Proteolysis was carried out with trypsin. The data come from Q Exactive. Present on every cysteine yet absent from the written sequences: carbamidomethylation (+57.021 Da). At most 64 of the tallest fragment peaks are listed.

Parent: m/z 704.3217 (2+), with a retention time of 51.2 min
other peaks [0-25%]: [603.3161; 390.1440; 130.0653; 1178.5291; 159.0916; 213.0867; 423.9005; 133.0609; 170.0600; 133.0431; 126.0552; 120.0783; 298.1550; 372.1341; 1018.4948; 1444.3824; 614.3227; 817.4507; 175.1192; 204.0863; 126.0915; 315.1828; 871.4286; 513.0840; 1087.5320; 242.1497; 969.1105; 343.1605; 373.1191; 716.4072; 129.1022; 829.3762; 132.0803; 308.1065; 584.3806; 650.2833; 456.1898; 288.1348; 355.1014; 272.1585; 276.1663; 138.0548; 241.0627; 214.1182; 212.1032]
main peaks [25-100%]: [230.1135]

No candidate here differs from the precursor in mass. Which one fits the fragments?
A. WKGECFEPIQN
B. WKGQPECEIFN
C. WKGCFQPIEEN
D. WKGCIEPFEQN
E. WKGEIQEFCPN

Chosen: E (WKGEIQEFCPN). Matched b and y ions per candidate: 2 for A, 2 for B, 2 for C, 4 for D and 8 for E.

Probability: 99%
Marked peaks:
230.1135 → y2
390.1440 → y3
1178.5291 → b9
159.0916 → imm W
213.0867 → y2-NH3
133.0609 → y1
133.0431 → imm C(cam)
120.0783 → imm F
298.1550 → b2-NH3
372.1341 → y3-H2O
1018.4948 → b8
614.3227 → b5
315.1828 → b2
871.4286 → b7
242.1497 → int(IQ)
373.1191 → y3-NH3
308.1065 → int(FC)
212.1032 → y2-H2O